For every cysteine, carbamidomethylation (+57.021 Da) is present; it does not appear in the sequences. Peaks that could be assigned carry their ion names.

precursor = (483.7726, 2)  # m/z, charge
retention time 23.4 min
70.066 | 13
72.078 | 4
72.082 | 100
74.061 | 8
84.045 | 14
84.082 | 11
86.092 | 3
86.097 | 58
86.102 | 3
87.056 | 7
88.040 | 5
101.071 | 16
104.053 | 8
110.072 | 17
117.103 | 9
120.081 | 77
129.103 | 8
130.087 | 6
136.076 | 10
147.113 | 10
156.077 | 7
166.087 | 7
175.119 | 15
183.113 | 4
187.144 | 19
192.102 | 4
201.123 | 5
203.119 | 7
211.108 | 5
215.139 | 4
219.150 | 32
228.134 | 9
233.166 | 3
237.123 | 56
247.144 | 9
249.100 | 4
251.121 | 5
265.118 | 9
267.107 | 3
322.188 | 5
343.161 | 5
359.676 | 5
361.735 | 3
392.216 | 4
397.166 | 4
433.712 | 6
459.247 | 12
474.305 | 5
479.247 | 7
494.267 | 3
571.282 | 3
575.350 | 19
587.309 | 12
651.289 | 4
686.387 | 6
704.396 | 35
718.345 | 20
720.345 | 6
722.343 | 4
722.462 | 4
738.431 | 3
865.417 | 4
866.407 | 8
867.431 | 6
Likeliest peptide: no confident match
Measured neutral mass: 965.531 Da

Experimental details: Peptides were generated by digestion with trypsin. MS/MS fragmentation: HCD.